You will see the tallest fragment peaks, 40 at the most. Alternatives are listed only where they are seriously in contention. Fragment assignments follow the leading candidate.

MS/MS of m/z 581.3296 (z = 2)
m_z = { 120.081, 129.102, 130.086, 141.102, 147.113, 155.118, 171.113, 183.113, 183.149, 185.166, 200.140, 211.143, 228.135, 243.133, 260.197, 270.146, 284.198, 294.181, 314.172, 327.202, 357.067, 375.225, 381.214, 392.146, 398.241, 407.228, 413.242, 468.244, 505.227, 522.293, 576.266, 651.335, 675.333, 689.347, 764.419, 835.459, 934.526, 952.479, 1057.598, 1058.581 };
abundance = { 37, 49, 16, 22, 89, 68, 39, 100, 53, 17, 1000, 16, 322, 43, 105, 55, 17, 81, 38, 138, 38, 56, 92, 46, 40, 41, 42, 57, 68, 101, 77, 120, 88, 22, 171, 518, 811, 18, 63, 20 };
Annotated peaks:
m/z 120.081: imm F
m/z 129.102: y1-H2O
m/z 130.086: y1-NH3
m/z 147.113: y1
m/z 171.113: VA internal
m/z 200.140: a2
m/z 228.135: b2
m/z 243.133: IE internal
m/z 260.197: y2
m/z 284.198: IVA internal
m/z 314.172: AIE internal
m/z 327.202: b3
m/z 375.225: y3
m/z 381.214: b4-NH3
m/z 392.146: EFD internal
m/z 398.241: b4
m/z 413.242: VAIE internal
m/z 505.227: IEFD internal
m/z 522.293: y4
m/z 651.335: y5
m/z 764.419: y6
m/z 835.459: y7
m/z 934.526: y8
Best hit: NIVAIEFDIK, probability 99%
Elemental formula: C54H88N12O16; Calculated mass: 1160.6441 Da; Error: +0.4 ppm; Share of listed intensity explained: 83%; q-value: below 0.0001

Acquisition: Species in the dataset: Spodoptera frugiperda and Trichoplusia ni. Sample details: strain: High Five; material: cells; extract: tryptic peptides, high pH reversed-phase prefractionated; method: MaxQuant Andromeda peak list, HCD FTMS. Peptides were produced with trypsin as the protease. Where isotope peaks gave a fragment's charge, it was converted to its singly charged m/z.